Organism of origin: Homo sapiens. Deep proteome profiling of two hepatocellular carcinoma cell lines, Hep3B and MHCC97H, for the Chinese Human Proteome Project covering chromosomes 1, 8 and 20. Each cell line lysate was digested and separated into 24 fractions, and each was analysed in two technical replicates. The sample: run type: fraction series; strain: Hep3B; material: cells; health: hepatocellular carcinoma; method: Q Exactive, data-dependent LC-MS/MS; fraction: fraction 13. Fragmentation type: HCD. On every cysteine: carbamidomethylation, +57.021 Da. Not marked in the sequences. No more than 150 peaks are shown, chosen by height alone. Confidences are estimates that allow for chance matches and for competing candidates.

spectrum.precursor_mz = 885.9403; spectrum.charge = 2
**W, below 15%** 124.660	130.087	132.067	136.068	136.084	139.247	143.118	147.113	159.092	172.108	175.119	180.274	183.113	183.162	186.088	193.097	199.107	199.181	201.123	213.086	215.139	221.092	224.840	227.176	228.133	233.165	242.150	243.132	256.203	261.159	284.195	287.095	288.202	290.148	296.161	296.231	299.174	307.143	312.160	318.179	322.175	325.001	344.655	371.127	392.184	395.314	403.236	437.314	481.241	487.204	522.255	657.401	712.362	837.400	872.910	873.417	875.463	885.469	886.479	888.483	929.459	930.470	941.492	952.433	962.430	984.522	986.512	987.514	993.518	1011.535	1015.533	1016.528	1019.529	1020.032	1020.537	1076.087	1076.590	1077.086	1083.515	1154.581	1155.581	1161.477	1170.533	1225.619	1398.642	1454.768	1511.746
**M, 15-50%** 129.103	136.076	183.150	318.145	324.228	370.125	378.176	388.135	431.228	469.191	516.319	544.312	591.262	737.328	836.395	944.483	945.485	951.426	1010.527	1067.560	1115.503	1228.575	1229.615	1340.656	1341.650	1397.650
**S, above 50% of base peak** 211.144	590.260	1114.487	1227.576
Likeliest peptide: GYPLIIYDVFPDACK
Confidence in the match: 0.99
PTMs: only the fixed ones | Molecular formula: C84H123N17O23S | Explained intensity: 57% | Order not fixed by the main ion series: G1-Y2, P11-D12
Fragment annotation: 129.103 [y1-H2O+] | 130.087 [y1-NH3+] | 136.076 [imm. Y] | 147.113 [y1+] | 183.150 [int. PL-CO] | 193.097 [a2+] | 199.181 [int. LI-CO] | 211.144 [int. PL] | 213.086 [int. PD] | 221.092 [b2+] | 227.176 [int. LI] | 290.148 [a3+] | 307.143 [y2+] | 318.145 [b3+] | 324.228 [int. PLI] | 378.176 [y3+] | 392.184 [int. IYD] | 403.236 [a4+] | 431.228 [b4+] | 437.314 [int. PLII] | 516.319 [a5+] | 544.312 [b5+] | 590.260 [y5+] | 591.262 [y5+ 13C] | 657.401 [b6+] | 737.328 [y6+] | 836.395 [y7+] | 837.400 [y7+ 13C] | 951.426 [y8+] | 952.433 [y8+ 13C] | 1114.487 [y9+] | 1227.576 [y10+] | 1228.575 [y10+ 13C] | 1340.656 [y11+] | 1341.650 [y11+ 13C]